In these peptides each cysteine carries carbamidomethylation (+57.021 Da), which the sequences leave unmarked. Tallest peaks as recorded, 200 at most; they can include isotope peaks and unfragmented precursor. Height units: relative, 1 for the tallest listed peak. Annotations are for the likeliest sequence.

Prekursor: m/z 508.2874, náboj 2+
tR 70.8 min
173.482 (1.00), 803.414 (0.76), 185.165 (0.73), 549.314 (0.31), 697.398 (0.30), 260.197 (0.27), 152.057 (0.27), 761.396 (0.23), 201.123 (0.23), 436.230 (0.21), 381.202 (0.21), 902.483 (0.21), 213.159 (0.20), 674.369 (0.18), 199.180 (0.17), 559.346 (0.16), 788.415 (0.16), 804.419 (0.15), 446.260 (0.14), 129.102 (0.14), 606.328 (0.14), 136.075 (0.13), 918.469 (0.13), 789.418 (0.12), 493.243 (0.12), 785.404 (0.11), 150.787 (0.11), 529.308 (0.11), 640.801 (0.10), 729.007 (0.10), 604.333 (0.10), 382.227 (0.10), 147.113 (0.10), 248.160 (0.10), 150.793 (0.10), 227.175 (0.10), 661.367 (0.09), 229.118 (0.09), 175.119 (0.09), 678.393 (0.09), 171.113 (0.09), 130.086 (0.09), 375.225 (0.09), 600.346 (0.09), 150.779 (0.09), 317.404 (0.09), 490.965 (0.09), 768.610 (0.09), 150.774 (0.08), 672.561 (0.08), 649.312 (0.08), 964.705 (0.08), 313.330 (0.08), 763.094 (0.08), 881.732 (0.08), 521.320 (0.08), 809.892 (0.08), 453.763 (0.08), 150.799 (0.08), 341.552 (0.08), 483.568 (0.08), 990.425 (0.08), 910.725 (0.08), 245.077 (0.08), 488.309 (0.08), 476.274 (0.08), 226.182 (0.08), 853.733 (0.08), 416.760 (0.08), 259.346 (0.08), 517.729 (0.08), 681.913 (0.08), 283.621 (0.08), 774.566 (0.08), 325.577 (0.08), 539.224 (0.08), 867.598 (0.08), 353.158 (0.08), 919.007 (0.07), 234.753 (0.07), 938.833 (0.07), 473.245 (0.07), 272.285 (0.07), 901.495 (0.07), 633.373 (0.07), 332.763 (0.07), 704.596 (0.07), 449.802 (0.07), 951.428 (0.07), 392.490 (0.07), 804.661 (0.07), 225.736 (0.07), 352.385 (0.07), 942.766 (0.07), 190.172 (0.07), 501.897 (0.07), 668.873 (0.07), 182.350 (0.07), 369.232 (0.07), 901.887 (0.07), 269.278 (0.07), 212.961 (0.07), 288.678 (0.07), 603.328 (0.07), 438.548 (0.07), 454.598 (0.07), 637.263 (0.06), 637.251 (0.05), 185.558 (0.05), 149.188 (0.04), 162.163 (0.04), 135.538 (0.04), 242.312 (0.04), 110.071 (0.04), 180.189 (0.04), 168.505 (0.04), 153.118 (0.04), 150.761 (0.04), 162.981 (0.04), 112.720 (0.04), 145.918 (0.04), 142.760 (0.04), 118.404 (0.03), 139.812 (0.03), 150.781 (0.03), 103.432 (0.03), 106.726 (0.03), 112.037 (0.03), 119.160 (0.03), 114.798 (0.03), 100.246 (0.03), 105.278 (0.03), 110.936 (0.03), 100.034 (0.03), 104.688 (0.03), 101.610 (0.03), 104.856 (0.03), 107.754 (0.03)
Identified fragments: y1 +K 147.113, y2 +L 260.197, y3 +D 375.225, y4 +A 446.260, y5 +I 559.346, y6 +D 674.369, y7 +E 803.414, y8 +V 902.483, b2 +LV 213.159, y1-H2O 129.102, y1-NH3 130.086, y7-H2O 785.404, a2 185.165, y7 M+1 804.419
Proposed sequence: LVEDIADLK 0.99
PTMs: none
Chemical formula: C45H78N10O16
Calculated monoisotopic mass: 1014.5597 Da
Mass error: +0.5 ppm
Intensity explained: 23%
Cleavages seen: 8 of 8
Taxon: Chlamydomonas reinhardtii
Observed mass: 1014.560 Da
Stretches of unproven order: none

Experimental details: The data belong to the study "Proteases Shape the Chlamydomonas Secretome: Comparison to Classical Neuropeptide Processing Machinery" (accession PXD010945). Taxon: Chlamydomonas reinhardtii. Conditions of this sample: material: soluble secretome of mating gametes; extract: SDS-PAGE gel slice, tryptic digest. The proteins had been digested by trypsin. Fragmentation: HCD; instrument: Orbitrap Fusion.